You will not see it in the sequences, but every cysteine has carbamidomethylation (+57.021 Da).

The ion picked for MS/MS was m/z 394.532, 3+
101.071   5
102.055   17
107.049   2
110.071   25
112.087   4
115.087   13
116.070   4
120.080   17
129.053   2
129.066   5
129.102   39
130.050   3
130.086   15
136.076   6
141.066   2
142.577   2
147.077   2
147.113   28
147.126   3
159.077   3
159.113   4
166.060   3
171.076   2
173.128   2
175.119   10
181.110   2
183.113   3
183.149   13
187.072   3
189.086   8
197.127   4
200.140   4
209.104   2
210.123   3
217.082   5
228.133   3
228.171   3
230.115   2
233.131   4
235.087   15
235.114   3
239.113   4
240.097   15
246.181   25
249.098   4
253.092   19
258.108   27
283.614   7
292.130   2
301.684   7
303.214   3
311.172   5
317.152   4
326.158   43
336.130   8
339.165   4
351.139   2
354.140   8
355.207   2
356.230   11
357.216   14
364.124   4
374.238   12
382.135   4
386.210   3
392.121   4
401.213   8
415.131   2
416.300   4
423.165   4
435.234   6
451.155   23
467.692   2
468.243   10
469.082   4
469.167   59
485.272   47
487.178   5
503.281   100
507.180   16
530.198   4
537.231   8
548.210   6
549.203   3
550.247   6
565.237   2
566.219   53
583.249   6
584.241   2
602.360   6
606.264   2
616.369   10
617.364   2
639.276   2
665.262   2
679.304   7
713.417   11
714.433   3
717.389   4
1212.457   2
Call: SEHDPIEQVK (confidence 99%)
Modified residues: none
Backbone bonds with an ion: 8 of 9
Observed mass: 1180.574 Da
Interpreted peaks: y4 503.281, b4 469.167, b5 566.219, y4-H2O 485.272, y1-H2O 129.102, y1 147.113, internal-EQ 258.108, imm(H) 110.071, y2 246.181, b4-H2O 451.155, internal-HD 253.092, imm(E) 102.055, y1-NH3 130.086, b4²⁺ 235.087, internal-EQ-H2O 240.097, y6²⁺ 357.216, y3 374.238, y6 713.417, y3-H2O 356.230, internal-PIEQ 468.243, y5 616.369, a2 189.086, b3-H2O 336.130, b3 354.140, b5²⁺ 283.614, b6 679.304, b5-H2O 548.210, imm(Q) 101.071, b2 217.082, internal-EHD 382.135, internal-EHD-H2O 364.124, internal-QV-CO 200.140, internal-QV 228.133, y2-H2O 228.171, internal-EQ-CO 230.115

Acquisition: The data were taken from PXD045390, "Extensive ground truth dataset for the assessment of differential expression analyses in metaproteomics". Proteins were subjected to digestion with trypsin. Precursors were fragmented using HCD; instrument: Orbitrap Exploris 480.